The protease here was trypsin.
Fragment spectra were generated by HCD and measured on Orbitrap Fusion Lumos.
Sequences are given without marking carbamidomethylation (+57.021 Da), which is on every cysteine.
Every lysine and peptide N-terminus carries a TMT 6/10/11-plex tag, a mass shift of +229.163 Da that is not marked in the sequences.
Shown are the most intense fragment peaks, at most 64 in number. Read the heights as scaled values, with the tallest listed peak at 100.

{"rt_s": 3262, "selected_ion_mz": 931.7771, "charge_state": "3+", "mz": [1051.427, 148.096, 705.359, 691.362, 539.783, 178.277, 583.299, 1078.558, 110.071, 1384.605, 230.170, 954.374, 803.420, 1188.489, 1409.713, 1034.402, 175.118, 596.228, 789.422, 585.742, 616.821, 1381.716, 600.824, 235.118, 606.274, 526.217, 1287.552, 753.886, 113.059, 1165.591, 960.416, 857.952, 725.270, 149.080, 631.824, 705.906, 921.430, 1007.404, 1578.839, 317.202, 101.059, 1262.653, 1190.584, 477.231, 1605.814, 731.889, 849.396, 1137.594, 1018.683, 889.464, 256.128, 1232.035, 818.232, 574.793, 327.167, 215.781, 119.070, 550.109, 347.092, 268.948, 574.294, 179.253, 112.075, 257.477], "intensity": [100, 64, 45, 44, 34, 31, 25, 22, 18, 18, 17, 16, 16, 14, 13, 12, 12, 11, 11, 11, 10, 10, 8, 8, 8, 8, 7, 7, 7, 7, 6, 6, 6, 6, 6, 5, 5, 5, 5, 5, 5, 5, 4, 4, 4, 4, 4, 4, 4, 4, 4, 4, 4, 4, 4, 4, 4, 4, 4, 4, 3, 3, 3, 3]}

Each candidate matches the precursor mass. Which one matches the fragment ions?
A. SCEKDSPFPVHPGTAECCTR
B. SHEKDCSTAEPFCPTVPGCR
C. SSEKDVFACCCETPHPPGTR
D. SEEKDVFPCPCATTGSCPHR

Select A (SCEKDSPFPVHPGTAECCTR).

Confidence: 0.99
Peak labels: 1051.427 y9, 705.359 b8++, 539.783 b5++, 583.299 b6++, 1078.558 b5, 110.071 imm H, 1384.605 y12, 230.170 intact tag, 954.374 y8, 803.420 b10++, 1188.489 y10, 1409.713 b8, 1034.402 y9-NH3, 175.118 y1, 596.228 y4, 585.742 y10-H2O++, 1381.716 a8, 235.118 internal HP, 606.274 b3, 526.217 y9++, 1287.552 y11, 753.886 b9++, 1165.591 b6, 725.270 y5, 631.824 b7++, 317.202 b1, 1262.653 b7, 477.231 b2, 1137.594 a6, 256.128 internal PGT, 574.793 b6-H2O++ isotope, 327.167 internal PGTA, 574.294 b6-H2O++